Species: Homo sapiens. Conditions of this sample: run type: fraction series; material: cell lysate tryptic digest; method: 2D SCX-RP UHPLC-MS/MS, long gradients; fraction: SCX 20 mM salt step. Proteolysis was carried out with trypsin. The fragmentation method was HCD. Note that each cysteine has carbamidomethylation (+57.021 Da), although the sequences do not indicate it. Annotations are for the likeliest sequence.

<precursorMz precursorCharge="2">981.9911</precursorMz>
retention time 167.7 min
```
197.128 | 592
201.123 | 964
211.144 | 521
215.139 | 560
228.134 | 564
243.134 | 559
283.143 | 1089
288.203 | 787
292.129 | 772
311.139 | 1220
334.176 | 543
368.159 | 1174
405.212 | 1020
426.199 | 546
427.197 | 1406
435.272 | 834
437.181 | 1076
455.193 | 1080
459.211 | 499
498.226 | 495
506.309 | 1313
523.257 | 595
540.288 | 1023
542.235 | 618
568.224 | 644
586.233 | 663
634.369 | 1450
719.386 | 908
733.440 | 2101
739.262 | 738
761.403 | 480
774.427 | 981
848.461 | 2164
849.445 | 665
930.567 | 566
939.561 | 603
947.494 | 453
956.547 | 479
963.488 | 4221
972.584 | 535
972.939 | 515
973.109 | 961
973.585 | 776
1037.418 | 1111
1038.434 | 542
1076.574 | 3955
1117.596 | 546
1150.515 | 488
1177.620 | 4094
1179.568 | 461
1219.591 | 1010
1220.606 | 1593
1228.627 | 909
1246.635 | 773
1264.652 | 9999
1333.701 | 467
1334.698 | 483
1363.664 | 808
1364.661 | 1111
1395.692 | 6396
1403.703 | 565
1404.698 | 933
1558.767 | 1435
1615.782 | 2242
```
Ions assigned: 1264.652 -> y11 | 1395.692 -> y12 | 963.488 -> y8 | 1177.620 -> y10 | 1076.574 -> y9 | 1615.782 -> y14 | 848.461 -> y7 | 733.440 -> y6 | 634.369 -> y5 | 1558.767 -> y13 | 506.309 -> y4 | 368.159 -> internal-FGY | 455.193 -> internal-SFGY | 405.212 -> b4 | 201.123 -> b2 | 435.272 -> y3 | 288.203 -> y2 | 1246.635 -> y11-H2O | 292.129 -> internal-SFG | 197.128 -> internal-TL-H2O | 228.134 -> internal-VQ | 215.139 -> internal-TL
Shortlist:
#1 ISFGYMSTLDDVQAFLR | 99%
Calculated mass: 1961.9557 Da
Precursor mass error: +6.1 ppm
Species: Homo sapiens
Observed mass: 1961.968 Da
Order not fixed by the main ion series: I1-S2, L16-R17